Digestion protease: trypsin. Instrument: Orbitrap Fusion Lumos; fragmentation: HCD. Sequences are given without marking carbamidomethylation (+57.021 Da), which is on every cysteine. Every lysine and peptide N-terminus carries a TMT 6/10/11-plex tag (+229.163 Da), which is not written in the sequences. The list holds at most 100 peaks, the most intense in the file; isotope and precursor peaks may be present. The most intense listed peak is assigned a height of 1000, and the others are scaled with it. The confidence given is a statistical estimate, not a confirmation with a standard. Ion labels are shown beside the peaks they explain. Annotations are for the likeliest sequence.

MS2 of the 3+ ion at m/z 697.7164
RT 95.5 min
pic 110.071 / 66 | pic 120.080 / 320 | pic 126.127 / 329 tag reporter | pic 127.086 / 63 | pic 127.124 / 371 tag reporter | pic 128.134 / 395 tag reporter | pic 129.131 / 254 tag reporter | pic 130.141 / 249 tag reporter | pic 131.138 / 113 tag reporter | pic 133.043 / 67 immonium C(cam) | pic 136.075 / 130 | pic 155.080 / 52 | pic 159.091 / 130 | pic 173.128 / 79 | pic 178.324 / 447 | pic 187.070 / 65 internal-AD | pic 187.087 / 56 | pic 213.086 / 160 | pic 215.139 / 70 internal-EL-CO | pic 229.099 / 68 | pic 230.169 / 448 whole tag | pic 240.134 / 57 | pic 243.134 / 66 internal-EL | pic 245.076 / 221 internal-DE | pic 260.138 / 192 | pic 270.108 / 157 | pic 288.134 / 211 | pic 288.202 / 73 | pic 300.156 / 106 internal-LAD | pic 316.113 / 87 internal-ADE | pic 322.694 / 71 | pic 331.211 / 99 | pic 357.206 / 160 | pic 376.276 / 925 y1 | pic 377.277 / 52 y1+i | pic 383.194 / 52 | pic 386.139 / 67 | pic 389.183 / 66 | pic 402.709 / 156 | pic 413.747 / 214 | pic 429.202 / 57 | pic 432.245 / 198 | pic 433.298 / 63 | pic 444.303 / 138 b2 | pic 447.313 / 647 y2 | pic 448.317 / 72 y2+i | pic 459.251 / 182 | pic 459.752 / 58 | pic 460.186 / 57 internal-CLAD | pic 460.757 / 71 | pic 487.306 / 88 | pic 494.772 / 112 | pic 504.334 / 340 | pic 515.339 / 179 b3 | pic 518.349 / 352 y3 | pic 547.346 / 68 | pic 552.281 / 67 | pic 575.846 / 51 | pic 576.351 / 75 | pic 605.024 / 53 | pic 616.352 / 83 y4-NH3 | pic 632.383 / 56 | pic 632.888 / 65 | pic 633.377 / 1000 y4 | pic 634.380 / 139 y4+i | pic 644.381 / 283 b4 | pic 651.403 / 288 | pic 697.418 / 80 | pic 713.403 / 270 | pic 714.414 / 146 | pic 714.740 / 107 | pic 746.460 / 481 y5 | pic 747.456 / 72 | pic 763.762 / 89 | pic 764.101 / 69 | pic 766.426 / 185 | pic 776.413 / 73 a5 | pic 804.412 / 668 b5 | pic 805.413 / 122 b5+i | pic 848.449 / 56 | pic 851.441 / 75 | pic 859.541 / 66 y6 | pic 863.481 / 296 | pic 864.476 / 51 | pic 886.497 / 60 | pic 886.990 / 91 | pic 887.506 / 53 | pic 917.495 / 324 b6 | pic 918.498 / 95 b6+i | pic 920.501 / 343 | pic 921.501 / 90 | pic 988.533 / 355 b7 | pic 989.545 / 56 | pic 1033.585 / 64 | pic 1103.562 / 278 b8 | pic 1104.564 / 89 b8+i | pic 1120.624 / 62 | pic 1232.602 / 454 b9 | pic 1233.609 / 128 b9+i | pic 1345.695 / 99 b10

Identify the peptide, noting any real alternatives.
TIAECLADELIN(+0.98)AAK [0.99]